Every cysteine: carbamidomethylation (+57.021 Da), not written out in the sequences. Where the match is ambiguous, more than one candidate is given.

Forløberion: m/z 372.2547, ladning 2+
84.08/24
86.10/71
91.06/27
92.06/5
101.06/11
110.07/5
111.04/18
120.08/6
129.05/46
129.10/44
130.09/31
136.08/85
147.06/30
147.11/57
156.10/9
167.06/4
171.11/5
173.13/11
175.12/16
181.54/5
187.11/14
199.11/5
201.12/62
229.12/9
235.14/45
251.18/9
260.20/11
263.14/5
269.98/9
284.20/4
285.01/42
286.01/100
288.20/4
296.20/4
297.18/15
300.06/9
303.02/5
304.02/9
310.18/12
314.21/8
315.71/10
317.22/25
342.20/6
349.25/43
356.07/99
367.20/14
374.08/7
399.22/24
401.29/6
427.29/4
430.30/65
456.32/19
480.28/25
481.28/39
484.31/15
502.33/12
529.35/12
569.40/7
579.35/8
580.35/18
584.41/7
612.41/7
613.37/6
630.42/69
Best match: LLSLGLK 45%; ILSIGLK 45%
The I/L forms fit the peaks equally well.
Precursor neutral mass: 742.495 Da
Ion assignments (best match):
imm. K-NH3	84.08
imm. L/I	86.10
y1-H2O	129.10
y1-NH3	130.09
y1	147.11
y2	260.20
internal-LGL	284.20
b3-H2O	296.20
b3	314.21
y6++	315.71
y3	317.22
b4	427.29
y4	430.30
a5	456.32
b5	484.31
y6-H2O	612.41
y6	630.42

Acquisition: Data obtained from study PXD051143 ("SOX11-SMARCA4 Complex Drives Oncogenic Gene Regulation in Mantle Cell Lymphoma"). The sample material stems from Homo sapiens. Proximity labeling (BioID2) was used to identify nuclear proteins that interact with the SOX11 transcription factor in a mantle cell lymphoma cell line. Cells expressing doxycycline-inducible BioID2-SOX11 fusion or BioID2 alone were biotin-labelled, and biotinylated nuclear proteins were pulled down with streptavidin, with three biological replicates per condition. Recorded for this sample: strain: JVM2; material: nuclear protein extract; genotype: BioID2-SOX11 fusion; treatment: doxycycline 0.1 ug/mL and biotin 50 uM; time: 24 h; extract: streptavidin pull-down of biotinylated proteins. Digestion of the proteins employed trypsin. The instrument was Orbitrap Fusion Lumos, and the fragmentation method was HCD.